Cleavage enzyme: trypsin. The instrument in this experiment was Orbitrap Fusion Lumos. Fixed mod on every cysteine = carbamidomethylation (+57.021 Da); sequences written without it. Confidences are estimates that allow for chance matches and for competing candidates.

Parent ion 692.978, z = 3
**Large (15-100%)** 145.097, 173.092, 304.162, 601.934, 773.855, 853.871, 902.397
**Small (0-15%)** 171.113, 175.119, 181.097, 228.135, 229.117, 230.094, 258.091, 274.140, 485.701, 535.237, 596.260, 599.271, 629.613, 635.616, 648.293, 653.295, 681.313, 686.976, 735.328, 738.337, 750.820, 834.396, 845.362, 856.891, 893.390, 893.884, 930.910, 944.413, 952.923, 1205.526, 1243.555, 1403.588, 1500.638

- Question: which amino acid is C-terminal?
  R = arginine.

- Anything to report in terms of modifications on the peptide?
  The answer is no.

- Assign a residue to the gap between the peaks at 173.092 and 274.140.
  A gap of 101.048 fits threonine (T), residue mass 101.048.

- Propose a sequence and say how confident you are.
  TATPCANRPNCVSTQDER (high)

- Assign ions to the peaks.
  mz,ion
145.10,a2
173.09,b2
175.12,y1
258.09,int PC
274.14,b3
304.16,y2
599.27,int PCANR
601.93,y15^3
635.62,y16^3
648.29,y5
681.31,y11^2
686.98,precursor-H2O^3
735.33,y6
738.34,y12^2
773.86,y13^2
834.40,y7
845.36,y14-NH3^2
853.87,y14^2
893.39,y15-H2O^2
893.88,y15-NH3^2
902.40,y15^2
944.41,y16-NH3^2
952.92,y16^2
1205.53,y10